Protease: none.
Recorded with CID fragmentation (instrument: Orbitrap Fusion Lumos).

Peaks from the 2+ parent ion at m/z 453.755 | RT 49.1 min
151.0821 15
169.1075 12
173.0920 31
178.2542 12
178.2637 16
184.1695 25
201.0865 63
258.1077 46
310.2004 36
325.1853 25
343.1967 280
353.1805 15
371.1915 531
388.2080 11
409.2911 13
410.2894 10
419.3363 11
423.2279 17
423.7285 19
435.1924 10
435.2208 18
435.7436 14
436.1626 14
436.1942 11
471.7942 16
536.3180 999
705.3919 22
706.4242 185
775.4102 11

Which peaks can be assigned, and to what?
mz,ion
536.3180,y5
706.4242,y7 +GI
201.0865,b2 +AE
258.1077,b3 +G
371.1915,b4 +I
775.4102,b8
388.2080,b8^2
353.1805,b4-18
173.0920,a2
343.1967,a4

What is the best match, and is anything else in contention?
* AEGIPAHVI (prob. 95%)

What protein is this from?
Spermine oxidase (SMOX, Q9NWM0), residues 247 to 255.

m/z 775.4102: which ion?
m/z 775.4102 represents b8, namely the first 8 residues (AEGIPAHV), charge 1+.

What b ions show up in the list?
b2, b3, b4 and b8.